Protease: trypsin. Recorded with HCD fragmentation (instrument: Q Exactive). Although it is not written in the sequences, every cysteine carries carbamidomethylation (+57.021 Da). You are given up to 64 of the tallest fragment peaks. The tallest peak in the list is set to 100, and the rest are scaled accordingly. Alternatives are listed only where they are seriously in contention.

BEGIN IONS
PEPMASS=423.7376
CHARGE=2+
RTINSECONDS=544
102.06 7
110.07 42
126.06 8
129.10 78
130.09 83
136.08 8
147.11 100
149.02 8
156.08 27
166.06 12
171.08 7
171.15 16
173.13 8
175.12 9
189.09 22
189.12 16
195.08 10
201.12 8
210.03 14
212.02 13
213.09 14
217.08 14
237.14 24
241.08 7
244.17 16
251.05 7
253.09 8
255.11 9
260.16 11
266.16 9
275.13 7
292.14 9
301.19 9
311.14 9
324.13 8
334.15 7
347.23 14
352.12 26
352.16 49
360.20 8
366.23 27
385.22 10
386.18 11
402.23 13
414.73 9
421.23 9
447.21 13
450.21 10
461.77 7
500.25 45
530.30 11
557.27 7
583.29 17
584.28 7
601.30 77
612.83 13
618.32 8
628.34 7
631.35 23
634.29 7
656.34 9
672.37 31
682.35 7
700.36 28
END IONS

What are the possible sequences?
DRIDTVK [0.90]

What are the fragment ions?
129.10 (y1-H2O) | 130.09 (y1-NH3) | 147.11 (y1) | 255.11 (b2-NH3) | 347.23 (y3) | 366.23 (y6 2+) | 385.22 (b3) | 414.73 (precursor-H2O 2+) | 500.25 (b4) | 583.29 (b5-H2O) | 601.30 (b5) | 672.37 (a6) | 682.35 (b6-H2O) | 700.36 (b6)

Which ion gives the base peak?
You are looking at y1 at m/z 147.11, which corresponds to the last residue (K), charge 1+.

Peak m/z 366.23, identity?
m/z: 366.23 | Ion: y6 2+ | Description: the last 6 residues (RIDTVK), charge 2+